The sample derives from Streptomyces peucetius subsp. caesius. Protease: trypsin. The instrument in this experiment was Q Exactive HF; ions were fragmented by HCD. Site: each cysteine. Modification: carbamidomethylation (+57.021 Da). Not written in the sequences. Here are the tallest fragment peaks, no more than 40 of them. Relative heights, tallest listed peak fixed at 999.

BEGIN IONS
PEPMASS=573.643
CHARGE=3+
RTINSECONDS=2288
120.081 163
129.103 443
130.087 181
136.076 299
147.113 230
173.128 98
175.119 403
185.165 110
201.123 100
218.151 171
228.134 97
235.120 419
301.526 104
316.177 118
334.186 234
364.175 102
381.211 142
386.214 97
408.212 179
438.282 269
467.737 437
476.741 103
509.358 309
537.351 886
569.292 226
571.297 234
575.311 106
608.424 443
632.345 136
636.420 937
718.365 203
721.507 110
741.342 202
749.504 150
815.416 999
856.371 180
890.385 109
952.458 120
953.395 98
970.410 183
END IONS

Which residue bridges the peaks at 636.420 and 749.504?
The separation is 113.084, consistent with leucine or isoleucine (L/I) at residue mass 113.084.

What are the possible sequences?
{"RPALVVLNDGDTSYAK": "99%"}

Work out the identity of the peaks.
636.420 b6, 537.351 b5, 608.424 a6, 129.103 y1-H2O, 509.358 a5, 136.076 imm. Y, 438.282 b4, 147.113 y1, 569.292 y5, 741.342 y7, 970.410 y9, 130.087 y1-NH3, 856.371 y8, 218.151 y2, 749.504 b7, 381.211 y3, 721.507 a7, 201.123 y2-NH3, 953.395 y9-NH3, 228.134 int LN

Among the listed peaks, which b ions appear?
b4, b5, b6 and b7.

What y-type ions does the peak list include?
y1, y2, y3, y5, y7, y8 and y9.